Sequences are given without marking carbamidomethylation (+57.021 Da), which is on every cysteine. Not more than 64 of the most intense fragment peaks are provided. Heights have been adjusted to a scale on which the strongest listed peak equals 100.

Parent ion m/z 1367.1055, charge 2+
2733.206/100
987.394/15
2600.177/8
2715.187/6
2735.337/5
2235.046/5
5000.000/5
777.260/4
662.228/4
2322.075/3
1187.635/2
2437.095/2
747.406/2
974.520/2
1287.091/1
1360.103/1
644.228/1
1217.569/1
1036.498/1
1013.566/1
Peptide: YKVDLQNLNVDEDAEPIDYSDYD, probable
PTMs: none | Theoretical neutral mass: 2732.1977 Da | Mass error: -0.5 ppm | Matched intensity: 87% | Measured neutral mass: 2732.196 Da
Peaks accounted for: 644.228 [y5-H2O+]; 662.228 [y5+]; 747.406 [b6+]; 777.260 [y6+]; 974.520 [b8+]; 987.394 [y8+]; 1036.498 [b18++]; 1187.635 [b10+]; 2235.046 [b19+]; 2322.075 [b20+]; 2437.095 [b21+]; 2600.177 [b22+]; 2733.206 [precursor+]

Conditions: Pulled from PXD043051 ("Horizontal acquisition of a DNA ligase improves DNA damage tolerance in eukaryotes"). The sample derives from Adineta vaga. The sample: material: whole animal soluble protein extract. The peptides result from digestion with trypsin. Measured on timsTOF Pro.